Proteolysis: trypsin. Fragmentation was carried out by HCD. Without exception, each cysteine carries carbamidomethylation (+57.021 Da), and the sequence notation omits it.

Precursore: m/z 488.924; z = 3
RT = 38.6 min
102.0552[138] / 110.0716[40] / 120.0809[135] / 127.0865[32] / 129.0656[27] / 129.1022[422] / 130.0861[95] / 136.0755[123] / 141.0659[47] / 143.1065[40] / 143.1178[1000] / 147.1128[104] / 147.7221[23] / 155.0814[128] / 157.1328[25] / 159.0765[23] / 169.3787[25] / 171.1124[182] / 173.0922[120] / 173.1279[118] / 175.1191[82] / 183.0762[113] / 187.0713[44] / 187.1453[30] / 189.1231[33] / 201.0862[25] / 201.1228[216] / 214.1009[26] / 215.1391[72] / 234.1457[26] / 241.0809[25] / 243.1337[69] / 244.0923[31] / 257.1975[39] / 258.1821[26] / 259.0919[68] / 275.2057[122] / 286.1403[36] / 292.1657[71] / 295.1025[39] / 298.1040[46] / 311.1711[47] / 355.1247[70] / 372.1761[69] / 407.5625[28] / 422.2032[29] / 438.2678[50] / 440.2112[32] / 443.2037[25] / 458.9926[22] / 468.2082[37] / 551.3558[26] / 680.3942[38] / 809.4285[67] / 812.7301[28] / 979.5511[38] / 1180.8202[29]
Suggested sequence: GIEADGIEELYKK - 0.50; or GIEADGLEELYKK - 0.50
Observed mass: 1463.750 Da
Peak annotations (first sequence): 102.0552 [immonium E], 129.1022 [y1-H2O], 130.0861 [y1-NH3], 136.0755 [immonium Y], 143.1178 [a2], 147.1128 [y1], 159.0765 [internal-AD-CO], 171.1124 [b2], 173.0922 [internal-EA-CO], 183.0762 [internal-EA-H2O], 187.0713 [internal-AD], 201.0862 [internal-EA], 215.1391 [internal-IE-CO], 241.0809 [internal-EE-H2O], 243.1337 [internal-IE], 244.0923 [internal-ADG], 257.1975 [y2-H2O], 258.1821 [y2-NH3], 259.0919 [internal-EE], 275.2057 [y2], 286.1403 [internal-DGI], 292.1657 [internal-YK], 372.1761 [internal-IEE], 438.2678 [y3], 468.2082 [b5-H2O], 551.3558 [y4], 680.3942 [y5], 809.4285 [y6], 979.5511 [y8]